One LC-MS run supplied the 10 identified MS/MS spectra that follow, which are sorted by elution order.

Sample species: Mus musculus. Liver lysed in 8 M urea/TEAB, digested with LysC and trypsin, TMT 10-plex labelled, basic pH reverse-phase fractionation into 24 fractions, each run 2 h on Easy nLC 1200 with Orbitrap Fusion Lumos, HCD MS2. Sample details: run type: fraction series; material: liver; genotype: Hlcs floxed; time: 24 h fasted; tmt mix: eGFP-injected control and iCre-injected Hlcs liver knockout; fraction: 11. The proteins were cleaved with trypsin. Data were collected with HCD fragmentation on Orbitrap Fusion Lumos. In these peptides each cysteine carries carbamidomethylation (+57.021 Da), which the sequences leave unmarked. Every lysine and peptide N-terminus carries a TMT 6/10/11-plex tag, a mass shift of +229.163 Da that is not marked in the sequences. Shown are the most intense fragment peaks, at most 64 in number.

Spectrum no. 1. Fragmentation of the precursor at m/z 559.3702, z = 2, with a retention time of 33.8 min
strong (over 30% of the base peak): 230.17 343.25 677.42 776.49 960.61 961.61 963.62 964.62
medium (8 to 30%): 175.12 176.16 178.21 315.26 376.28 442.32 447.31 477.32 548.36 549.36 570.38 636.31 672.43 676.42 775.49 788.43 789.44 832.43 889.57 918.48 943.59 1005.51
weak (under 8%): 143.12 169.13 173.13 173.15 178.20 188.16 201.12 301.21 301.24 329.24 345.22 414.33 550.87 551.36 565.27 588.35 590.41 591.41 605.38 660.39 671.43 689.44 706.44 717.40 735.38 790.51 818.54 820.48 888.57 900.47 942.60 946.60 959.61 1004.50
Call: VIAGTAK, probability 0.95
Modifications: only the fixed ones | Intensity explained: 24% | Protein: Mitochondrial inner membrane m-AAA protease component paraplegin (Spg7, Q3ULF4) | Protein positions: 552-558 | Protein's organism: Mus musculus
What each peak is: 376.28 -> y1 +K, 447.31 -> y2 +A, 548.36 -> y3 +T, 605.38 -> y4 +G, 676.42 -> y5 +A, 329.24 -> b1 +V, 442.32 -> b2 +I, 570.38 -> b4 +AG, 671.43 -> b5 +T, 588.35 -> y4-NH3, 301.24 -> a1, 414.33 -> a2, 230.17 -> whole tag

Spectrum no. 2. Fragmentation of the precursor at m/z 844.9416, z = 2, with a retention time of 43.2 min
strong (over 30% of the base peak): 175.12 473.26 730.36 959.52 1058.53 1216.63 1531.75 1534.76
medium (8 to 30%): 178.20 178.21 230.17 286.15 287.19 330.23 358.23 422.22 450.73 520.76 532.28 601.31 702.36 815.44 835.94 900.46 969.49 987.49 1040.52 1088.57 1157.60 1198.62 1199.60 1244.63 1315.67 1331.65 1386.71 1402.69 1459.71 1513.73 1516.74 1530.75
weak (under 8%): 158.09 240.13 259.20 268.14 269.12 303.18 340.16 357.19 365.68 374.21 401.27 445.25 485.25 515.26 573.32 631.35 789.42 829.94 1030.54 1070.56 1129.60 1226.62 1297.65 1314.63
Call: GADQEIGSAVSAAQR, probability 0.99
Modifications: only the fixed ones | Intensity explained: 72% | Protein: Translation initiation factor eIF2B subunit delta (Eif2b4, Q61749) | Protein positions: 55-69 | Protein's organism: Mus musculus
What each peak is: 175.12 -> y1 +R, 303.18 -> y2 +Q, 374.21 -> y3 +A, 445.25 -> y4 +A, 532.28 -> y5 +S, 631.35 -> y6 +V, 789.42 -> y8 +SA, 959.52 -> y10 +IG, 1088.57 -> y11 +E, 1216.63 -> y12 +Q, 1331.65 -> y13 +D, 1402.69 -> y14 +A, 287.19 -> b1 +G, 358.23 -> b2 +A, 473.26 -> b3 +D, 601.31 -> b4 +Q, 730.36 -> b5 +E, 900.46 -> b7 +IG, 987.49 -> b8 +S, 1058.53 -> b9 +A, 1157.60 -> b10 +V, 1244.63 -> b11 +S, 1315.67 -> b12 +A, 1386.71 -> b13 +A, 158.09 -> y1-NH3, 286.15 -> y2-NH3, 357.19 -> y3-NH3, 515.26 -> y5-NH3, 1070.56 -> y11-H2O, 1198.62 -> y12-H2O, 1199.60 -> y12-NH3, 1314.63 -> y13-NH3, 969.49 -> b8-H2O, 1040.52 -> b9-H2O, 1226.62 -> b11-H2O, 1297.65 -> b12-H2O, 259.20 -> a1, 330.23 -> a2, 573.32 -> a4, 702.36 -> a5, 1030.54 -> a9, 1129.60 -> a10, 835.94 -> precursor-H2O^2+, 230.17 -> whole tag

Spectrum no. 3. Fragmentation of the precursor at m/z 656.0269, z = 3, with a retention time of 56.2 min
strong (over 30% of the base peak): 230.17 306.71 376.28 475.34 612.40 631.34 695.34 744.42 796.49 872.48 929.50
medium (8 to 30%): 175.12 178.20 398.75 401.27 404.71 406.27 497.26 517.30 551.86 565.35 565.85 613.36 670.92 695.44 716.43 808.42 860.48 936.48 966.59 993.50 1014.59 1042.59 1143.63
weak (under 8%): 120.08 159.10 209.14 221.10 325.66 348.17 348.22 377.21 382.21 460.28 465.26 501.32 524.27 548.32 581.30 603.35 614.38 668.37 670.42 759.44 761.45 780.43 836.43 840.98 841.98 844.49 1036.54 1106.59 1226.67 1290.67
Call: M[Oxidation]FGNLQGLTM[Oxidation]HVK, probability 0.99
Modifications: oxidation on M1 and oxidation on M10 | Intensity explained: 70% | Protein: Ceruloplasmin (Cp, Q61147) | Protein positions: 960-972 | Protein's organism: Mus musculus
What each peak is: 376.28 -> y1 +K, 475.34 -> y2 +V, 612.40 -> y3 +H, 306.71 -> y3^2+, 759.44 -> y4 +M[Oxidation], 860.48 -> y5 +T, 377.21 -> b1 +M[Oxidation], 524.27 -> b2 +F, 581.30 -> b3 +G, 695.34 -> b4 +N, 808.42 -> b5 +L, 936.48 -> b6 +Q, 993.50 -> b7 +G, 1106.59 -> b8 +L, 695.44 -> y4-CH4SO, 796.49 -> y5-CH4SO, 966.59 -> y7-CH4SO, 460.28 -> b2-CH4SO, 517.30 -> b3-CH4SO, 631.34 -> b4-CH4SO, 744.42 -> b5-CH4SO, 872.48 -> b6-CH4SO, 929.50 -> b7-CH4SO, 1042.59 -> b8-CH4SO, 1143.63 -> b9-CH4SO, 1290.67 -> b10-CH4SO, 780.43 -> a5, 120.08 -> imm F, 230.17 -> whole tag

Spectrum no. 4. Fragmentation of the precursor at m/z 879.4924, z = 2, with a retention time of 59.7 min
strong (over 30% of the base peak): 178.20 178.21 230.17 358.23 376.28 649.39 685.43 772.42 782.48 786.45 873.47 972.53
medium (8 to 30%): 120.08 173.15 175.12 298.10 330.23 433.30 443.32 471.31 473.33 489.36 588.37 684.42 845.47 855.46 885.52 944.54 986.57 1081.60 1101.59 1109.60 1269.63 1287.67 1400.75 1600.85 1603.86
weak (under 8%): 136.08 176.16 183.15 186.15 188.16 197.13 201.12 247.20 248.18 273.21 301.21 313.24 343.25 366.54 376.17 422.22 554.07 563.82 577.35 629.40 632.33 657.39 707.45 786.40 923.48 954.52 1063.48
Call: QLWDTVHCLK, probability 0.99
Modifications: only the fixed ones | Intensity explained: 64% | Protein: Glycogen [starch] synthase, liver (Gys2, Q8VCB3) | Protein positions: 388-397 | Protein's organism: Mus musculus
What each peak is: 376.28 -> y1 +K, 489.36 -> y2 +L, 649.39 -> y3 +C, 786.45 -> y4 +H, 885.52 -> y5 +V, 986.57 -> y6 +T, 1101.59 -> y7 +D, 1287.67 -> y8 +W, 1400.75 -> y9 +L, 358.23 -> b1 +Q, 471.31 -> b2 +L, 657.39 -> b3 +W, 772.42 -> b4 +D, 873.47 -> b5 +T, 972.53 -> b6 +V, 1109.60 -> b7 +H, 1269.63 -> b8 +C, 855.46 -> b5-H2O, 954.52 -> b6-H2O, 330.23 -> a1, 443.32 -> a2, 629.40 -> a3, 845.47 -> a5, 944.54 -> a6, 1081.60 -> a7, 201.12 -> internal TV, 298.10 -> internal HC, 230.17 -> whole tag

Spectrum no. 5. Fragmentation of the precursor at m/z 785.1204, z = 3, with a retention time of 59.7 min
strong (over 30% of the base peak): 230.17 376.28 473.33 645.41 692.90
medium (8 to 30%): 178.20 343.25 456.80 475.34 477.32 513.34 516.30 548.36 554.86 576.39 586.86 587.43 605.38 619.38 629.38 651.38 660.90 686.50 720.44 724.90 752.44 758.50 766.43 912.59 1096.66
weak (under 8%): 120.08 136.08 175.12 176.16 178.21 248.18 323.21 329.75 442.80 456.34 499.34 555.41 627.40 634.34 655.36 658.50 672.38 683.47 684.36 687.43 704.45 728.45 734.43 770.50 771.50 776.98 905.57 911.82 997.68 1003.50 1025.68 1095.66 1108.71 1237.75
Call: KVPELM[Oxidation]EM[Oxidation]FLPATK, probability 0.99
Modifications: oxidation on M6 and oxidation on M8 | Intensity explained: 49% | Protein: AP-1 complex subunit gamma-1 (Ap1g1, P22892) | Protein positions: 167-180 | Protein's organism: Mus musculus
What each peak is: 376.28 -> y1 +K, 477.32 -> y2 +T, 548.36 -> y3 +A, 645.41 -> y4 +P, 323.21 -> y4^2+, 758.50 -> y5 +L, 905.57 -> y6 +F, 587.43 -> b1 +K, 686.50 -> b2 +V, 912.59 -> b4 +PE, 456.80 -> b4^2+, 1025.68 -> b5 +L, 513.34 -> b5^2+, 586.86 -> b6^2+ +M[Oxidation], 651.38 -> b7^2+ +E, 724.90 -> b8^2+ +M[Oxidation], 627.40 -> y4-H2O, 1108.71 -> b6-CH4SO, 1237.75 -> b7-CH4SO, 658.50 -> a2, 997.68 -> a5, 120.08 -> imm F, 230.17 -> whole tag

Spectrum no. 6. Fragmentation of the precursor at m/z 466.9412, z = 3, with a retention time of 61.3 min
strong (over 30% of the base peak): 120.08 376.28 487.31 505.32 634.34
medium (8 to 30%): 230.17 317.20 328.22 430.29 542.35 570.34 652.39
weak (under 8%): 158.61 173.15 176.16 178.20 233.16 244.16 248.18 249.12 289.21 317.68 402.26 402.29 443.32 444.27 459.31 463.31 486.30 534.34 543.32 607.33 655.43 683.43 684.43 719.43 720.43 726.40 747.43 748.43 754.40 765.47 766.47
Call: SLGM[Oxidation]IFEK, probability 0.99
Modifications: oxidation on M4 | Intensity explained: 81% | Protein: Ornithine transcarbamylase, mitochondrial (Otc, P11725) | Protein positions: 81-88 | Protein's organism: Mus musculus
What each peak is: 376.28 -> y1 +K, 505.32 -> y2 +E, 652.39 -> y3 +F, 765.47 -> y4 +I, 317.20 -> b1 +S, 430.29 -> b2 +L, 487.31 -> b3 +G, 634.34 -> b4 +M[Oxidation], 747.43 -> b5 +I, 244.16 -> y2-H2O^2+, 570.34 -> b4-CH4SO, 683.43 -> b5-CH4SO, 289.21 -> a1, 402.29 -> a2, 459.31 -> a3, 719.43 -> a5, 120.08 -> imm F, 230.17 -> whole tag

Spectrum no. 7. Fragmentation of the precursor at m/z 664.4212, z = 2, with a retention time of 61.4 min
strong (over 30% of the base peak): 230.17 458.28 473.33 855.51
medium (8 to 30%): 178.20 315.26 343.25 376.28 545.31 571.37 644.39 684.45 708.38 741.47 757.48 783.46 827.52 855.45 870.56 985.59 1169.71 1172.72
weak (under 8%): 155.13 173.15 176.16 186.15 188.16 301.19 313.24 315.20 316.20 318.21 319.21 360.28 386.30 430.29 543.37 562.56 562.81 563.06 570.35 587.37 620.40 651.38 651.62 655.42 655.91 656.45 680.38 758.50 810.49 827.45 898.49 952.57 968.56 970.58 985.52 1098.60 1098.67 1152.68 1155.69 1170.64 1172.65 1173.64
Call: LDLLGNPK, probability 0.99
Modifications: only the fixed ones | Intensity explained: 70% | Protein: Carboxylesterase 1D (Ces1d, Q8VCT4) | Protein positions: 305-312 | Protein's organism: Mus musculus
What each peak is: 376.28 -> y1 +K, 473.33 -> y2 +P, 587.37 -> y3 +N, 644.39 -> y4 +G, 757.48 -> y5 +L, 870.56 -> y6 +L, 985.59 -> y7 +D, 343.25 -> b1 +L, 458.28 -> b2 +D, 571.37 -> b3 +L, 684.45 -> b4 +L, 741.47 -> b5 +G, 855.51 -> b6 +N, 952.57 -> b7 +P, 570.35 -> y3-NH3, 968.56 -> y7-NH3, 315.26 -> a1, 430.29 -> a2, 543.37 -> a3, 656.45 -> a4, 827.52 -> a6, 655.42 -> precursor-H2O^2+, 655.91 -> precursor-NH3^2+, 230.17 -> whole tag

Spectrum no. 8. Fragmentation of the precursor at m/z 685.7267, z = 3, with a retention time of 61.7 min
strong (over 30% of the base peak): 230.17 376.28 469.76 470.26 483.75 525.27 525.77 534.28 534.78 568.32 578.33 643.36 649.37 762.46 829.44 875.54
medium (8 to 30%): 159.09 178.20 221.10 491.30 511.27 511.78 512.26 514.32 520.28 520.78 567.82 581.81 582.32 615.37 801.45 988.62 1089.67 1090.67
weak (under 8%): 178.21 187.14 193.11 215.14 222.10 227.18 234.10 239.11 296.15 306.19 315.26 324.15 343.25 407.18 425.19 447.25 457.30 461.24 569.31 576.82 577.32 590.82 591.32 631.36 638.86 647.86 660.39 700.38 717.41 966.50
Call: INGEWHTIILASDK, probability 0.99
Modifications: only the fixed ones | Intensity explained: 77%
What each peak is: 376.28 -> y1 +K, 491.30 -> y2 +D, 578.33 -> y3 +S, 649.37 -> y4 +A, 762.46 -> y5 +L, 875.54 -> y6 +I, 988.62 -> y7 +I, 1089.67 -> y8 +T, 343.25 -> b1 +I, 457.30 -> b2 +N, 514.32 -> b3 +G, 643.36 -> b4 +E, 829.44 -> b5 +W, 966.50 -> b6 +H, 483.75 -> b6^2+, 534.28 -> b7^2+ +T, 590.82 -> b8^2+ +I, 631.36 -> y4-H2O, 525.27 -> b7-H2O^2+, 581.81 -> b8-H2O^2+, 315.26 -> a1, 615.37 -> a4, 801.45 -> a5, 187.14 -> internal TI-CO, 215.14 -> internal TI, 221.10 -> internal HT-H2O, 227.18 -> internal II, 239.11 -> internal HT, 296.15 -> internal WH-CO, 324.15 -> internal WH, 407.18 -> internal WHT-H2O, 425.19 -> internal WHT, 159.09 -> imm W, 230.17 -> whole tag, 525.77 -> b7-H2O^2+ isotope, 534.78 -> b7^2+ isotope, 582.32 -> b8-H2O^2+ isotope, 591.32 -> b8^2+ isotope, 1090.67 -> y8 isotope

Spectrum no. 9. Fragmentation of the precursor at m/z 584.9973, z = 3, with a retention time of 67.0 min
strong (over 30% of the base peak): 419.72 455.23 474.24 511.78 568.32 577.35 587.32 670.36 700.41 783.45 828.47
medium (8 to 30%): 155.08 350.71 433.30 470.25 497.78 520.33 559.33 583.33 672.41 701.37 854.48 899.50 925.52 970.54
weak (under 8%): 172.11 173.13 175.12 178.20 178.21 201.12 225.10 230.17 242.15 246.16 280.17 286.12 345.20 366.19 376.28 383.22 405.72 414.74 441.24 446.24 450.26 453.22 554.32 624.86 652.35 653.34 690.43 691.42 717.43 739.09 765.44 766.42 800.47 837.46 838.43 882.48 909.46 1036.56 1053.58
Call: DELLQAALSLSHAR, probability 0.99
Modifications: only the fixed ones | Intensity explained: 62% | Protein: D-glutamate cyclase, mitochondrial (Dglucy, Q8BH86) | Protein positions: 319-332 | Protein's organism: Mus musculus
What each peak is: 175.12 -> y1 +R, 246.16 -> y2 +A, 383.22 -> y3 +H, 470.25 -> y4 +S, 583.33 -> y5 +L, 670.36 -> y6 +S, 783.45 -> y7 +L, 854.48 -> y8 +A, 925.52 -> y9 +A, 1053.58 -> y10 +Q, 345.20 -> b1 +D, 474.24 -> b2 +E, 587.32 -> b3 +L, 700.41 -> b4 +L, 828.47 -> b5 +Q, 899.50 -> b6 +A, 970.54 -> b7 +A, 366.19 -> y3-NH3, 453.22 -> y4-NH3, 652.35 -> y6-H2O, 653.34 -> y6-NH3, 765.44 -> y7-H2O, 766.42 -> y7-NH3, 837.46 -> y8-NH3, 1036.56 -> y10-NH3, 882.48 -> b6-NH3, 446.24 -> a2, 559.33 -> a3, 672.41 -> a4, 800.47 -> a5, 173.13 -> internal LS-CO, 201.12 -> internal LS, 225.10 -> internal SH, 242.15 -> internal LQ, 230.17 -> whole tag

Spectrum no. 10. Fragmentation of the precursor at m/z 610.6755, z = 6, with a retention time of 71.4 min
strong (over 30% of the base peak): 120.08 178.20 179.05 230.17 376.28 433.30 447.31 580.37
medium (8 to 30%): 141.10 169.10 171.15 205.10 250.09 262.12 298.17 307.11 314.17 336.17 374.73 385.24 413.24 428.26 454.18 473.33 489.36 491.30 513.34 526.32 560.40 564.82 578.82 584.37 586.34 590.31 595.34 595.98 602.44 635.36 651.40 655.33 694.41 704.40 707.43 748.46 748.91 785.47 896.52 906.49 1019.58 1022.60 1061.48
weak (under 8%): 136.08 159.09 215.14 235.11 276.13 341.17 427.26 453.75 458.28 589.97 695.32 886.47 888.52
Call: DLHVPDLHIPEFQLPHLSHTIEIPAFGK, probability 0.90
Modifications: only the fixed ones | Intensity explained: 42% | Protein: Apolipoprotein B-100 (Apob, E9Q414) | Protein positions: 2724-2751 | Protein's organism: Mus musculus
What each peak is: 376.28 -> y1 +K, 433.30 -> y2 +G, 580.37 -> y3 +F, 651.40 -> y4 +A, 748.46 -> y5 +P, 374.73 -> y5^2+, 458.28 -> b2 +DL, 595.34 -> b3 +H, 298.17 -> b3^2+, 694.41 -> b4 +V, 906.49 -> b6 +PD, 453.75 -> b6^2+, 1019.58 -> b7 +L, 578.82 -> b8^2+ +H, 635.36 -> b9^2+ +I, 276.13 -> internal AFG, 120.08 -> imm F, 230.17 -> whole tag